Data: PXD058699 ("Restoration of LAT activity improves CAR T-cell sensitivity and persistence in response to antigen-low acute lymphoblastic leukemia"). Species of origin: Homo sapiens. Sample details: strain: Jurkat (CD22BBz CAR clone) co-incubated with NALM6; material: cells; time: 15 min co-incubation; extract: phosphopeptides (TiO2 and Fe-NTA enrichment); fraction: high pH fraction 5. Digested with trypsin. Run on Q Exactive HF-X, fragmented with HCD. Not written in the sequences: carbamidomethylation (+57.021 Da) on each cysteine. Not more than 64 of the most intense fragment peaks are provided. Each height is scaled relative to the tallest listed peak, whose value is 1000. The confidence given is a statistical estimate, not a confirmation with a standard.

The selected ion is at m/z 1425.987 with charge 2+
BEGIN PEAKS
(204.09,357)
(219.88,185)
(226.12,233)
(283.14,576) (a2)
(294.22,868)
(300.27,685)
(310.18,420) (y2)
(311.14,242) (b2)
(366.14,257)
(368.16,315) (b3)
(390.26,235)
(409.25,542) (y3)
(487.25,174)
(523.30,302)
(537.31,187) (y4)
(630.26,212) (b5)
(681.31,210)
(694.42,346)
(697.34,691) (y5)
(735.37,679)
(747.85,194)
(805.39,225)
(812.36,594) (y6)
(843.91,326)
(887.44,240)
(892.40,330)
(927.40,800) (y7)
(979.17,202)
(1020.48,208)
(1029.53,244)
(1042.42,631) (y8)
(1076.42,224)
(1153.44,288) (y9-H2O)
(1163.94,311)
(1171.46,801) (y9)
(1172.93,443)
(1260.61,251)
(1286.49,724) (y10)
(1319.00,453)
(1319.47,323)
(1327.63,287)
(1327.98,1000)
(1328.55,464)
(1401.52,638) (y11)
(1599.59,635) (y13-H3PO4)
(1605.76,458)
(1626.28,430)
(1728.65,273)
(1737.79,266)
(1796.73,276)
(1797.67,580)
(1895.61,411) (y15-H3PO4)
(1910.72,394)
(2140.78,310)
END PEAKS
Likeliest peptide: YFGFDDLS[Phospho]ES[Phospho]EDDEDDDCQVER[Label:13C(6)] - firm
Formula: C104[13C]6H155N27O56P2S
Bond coverage: 13 of 21
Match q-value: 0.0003
Residues the ladder does not order: Y1-F2, F4-D5, D6-E11, E21-R22